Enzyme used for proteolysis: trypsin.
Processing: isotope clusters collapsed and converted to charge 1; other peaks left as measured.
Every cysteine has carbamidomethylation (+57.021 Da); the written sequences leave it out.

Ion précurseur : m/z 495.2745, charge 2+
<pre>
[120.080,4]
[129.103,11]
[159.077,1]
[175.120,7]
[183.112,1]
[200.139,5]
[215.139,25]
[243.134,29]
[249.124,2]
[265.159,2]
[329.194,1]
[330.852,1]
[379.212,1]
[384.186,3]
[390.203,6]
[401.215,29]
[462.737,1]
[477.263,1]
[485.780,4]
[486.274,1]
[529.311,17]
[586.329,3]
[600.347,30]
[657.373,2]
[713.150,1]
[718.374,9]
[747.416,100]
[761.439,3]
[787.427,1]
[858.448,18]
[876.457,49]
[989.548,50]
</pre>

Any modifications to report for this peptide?
None to report.

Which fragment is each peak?
175.120 y1 +R, 401.215 y3 +PE, 529.311 y4 +K, 265.159 y4++, 600.347 y5 +A, 747.416 y6 +F, 876.457 y7 +E, 243.134 b2 +IE, 390.203 b3 +F, 384.186 y3-NH3, 858.448 y7-H2O, 215.139 a2, 486.274 precursor-H2O++, 989.548 precursor, 200.139 internal-AK, 120.080 F immonium

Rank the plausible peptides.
{"IEFAKPER": "99%"}

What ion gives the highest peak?
m/z 747.416 is identified as y6, representing the last 6 residues (FAKPER), charge 1+.

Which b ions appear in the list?
b2 and b3.

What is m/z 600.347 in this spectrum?
The ion observed at m/z 600.347 is y5. It represents the last 5 residues (AKPER), charge 1+.

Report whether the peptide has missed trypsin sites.
No.